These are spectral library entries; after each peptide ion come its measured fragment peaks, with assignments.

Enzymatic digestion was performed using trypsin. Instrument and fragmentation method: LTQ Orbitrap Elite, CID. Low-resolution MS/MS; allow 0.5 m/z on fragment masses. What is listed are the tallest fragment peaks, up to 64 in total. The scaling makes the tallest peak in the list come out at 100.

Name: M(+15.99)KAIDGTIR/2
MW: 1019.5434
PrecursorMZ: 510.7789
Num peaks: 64
212.19 30
276.18 40 b2
283.21 7
325.13 7
329.17 7 b3-H2O
330.22 6
347.34 27 b3
360.26 7
387.01 6
389.19 16 y3
395.19 9
414.08 12
421.40 7
424.71 14
433.24 7
435.97 23
436.98 8
437.71 11
439.14 7
442.96 8
445.72 13
446.34 44 y4
447.36 11 y4 M+1
449.50 15
450.39 12
456.55 28
457.57 8
458.89 12
460.39 13 b4
461.52 10
465.71 18
466.49 10
470.50 13
474.31 7
475.44 17
478.10 20
478.78 92
479.41 27
483.31 11
488.23 22
489.12 20
492.49 32
493.40 21
496.44 8
497.35 6
501.17 54
501.93 88 precursor-H2O++
502.74 17
505.32 10
521.27 7
561.33 55 y5
575.26 14 b5
620.26 8
648.10 8
674.41 62 y6
675.31 10 y6 M+1
685.14 7
745.39 100 y7
746.43 42 y7 M+1
762.46 12
809.50 8
821.24 6
846.53 7 b8
872.80 7
Confidence in the match: confident, 99%